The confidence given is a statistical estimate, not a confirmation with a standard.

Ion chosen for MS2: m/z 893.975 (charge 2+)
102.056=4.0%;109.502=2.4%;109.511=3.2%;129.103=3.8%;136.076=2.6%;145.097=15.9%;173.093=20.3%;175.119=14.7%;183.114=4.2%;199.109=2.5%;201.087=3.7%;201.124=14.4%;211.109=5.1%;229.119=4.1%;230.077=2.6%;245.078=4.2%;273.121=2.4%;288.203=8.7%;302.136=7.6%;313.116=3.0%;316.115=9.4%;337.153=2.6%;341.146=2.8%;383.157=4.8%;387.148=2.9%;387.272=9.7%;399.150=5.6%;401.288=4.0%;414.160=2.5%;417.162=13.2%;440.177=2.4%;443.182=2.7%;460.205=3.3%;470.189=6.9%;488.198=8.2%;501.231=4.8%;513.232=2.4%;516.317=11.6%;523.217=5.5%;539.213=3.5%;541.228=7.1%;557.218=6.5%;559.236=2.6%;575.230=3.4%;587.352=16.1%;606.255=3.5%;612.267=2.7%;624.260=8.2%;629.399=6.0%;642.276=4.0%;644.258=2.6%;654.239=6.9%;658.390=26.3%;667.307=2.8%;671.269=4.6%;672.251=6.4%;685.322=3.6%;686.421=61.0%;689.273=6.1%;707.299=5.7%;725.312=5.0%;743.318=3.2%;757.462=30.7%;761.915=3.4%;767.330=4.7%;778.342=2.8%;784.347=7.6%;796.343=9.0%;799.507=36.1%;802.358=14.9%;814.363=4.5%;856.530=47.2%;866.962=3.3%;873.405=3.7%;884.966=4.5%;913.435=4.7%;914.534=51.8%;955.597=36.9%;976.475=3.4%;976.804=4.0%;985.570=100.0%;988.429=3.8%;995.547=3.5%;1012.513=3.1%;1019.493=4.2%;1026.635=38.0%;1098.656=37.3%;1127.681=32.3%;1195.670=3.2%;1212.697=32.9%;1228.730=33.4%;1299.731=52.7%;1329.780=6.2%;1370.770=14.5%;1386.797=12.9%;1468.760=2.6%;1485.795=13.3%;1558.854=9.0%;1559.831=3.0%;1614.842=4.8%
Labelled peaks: 102.056 imm. E | 145.097 a2 | 173.093 b2 | 175.119 y1 | 201.087 int(AE) | 245.078 int(ED) | 273.121 int(ASN) | 288.203 y2 | 302.136 b3 | 316.115 int(AED) | 387.272 y3 | 399.150 b4-H2O | 417.162 b4 | 460.205 a5 | 470.189 b5-H2O | 488.198 b5 | 516.317 y4 | 557.218 b6-H2O | 575.230 b6 | 629.399 y5 | 671.269 b7-H2O | 672.251 b7-NH3 | 686.421 y6 | 689.273 b7 | 784.347 b8-H2O | 799.507 y7 | 802.358 b8 | 873.405 b9 | 884.966 prec-H2O++ | 914.534 y8 | 985.570 y9 | 988.429 b10 | 1098.656 y10 | 1195.670 y11-NH3 | 1212.697 y11 | 1299.731 y12 | 1370.770 y13 | 1468.760 y14-NH3 | 1485.795 y14 | 1614.842 y15
Possible peptides: {"TAEDASNLADIGLEVIR": "90%"}
Mods: none
Elemental formula: C75H127N21O29
Calculated monoisotopic mass: 1785.9109 Da
Explained intensity: 56%
Backbone bonds with an ion: 15 of 16
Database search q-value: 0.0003
Species: Methanococcus maripaludis
Order not shown by the fragments: T1-A2
Looks chimeric with: EVGDGTTTAVVVAGELLR (2+), giving 229.119 b2 | 401.288 y3 | 559.236 b6 | 587.352 y5 | 658.390 y6 | 757.462 y7 | 856.530 y8 | 955.597 y9 | 1026.635 y10 | 1127.681 y11 | 1228.730 y12 | 1329.780 y13 | 1386.797 y14 | 1558.854 y16

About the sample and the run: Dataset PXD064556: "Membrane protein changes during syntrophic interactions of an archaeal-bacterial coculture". Species in the dataset: Nitratidesulfovibrio vulgaris str. Hildenborough and Methanococcus maripaludis S2. The sample: treatment: monoculture; material: whole cells; medium: CCMA medium, anaerobic, 37 °C; time: stationary phase. The peptides come from proteins digested with trypsin. The measurements used Orbitrap Exploris 480 as the mass spectrometer and HCD for fragmentation.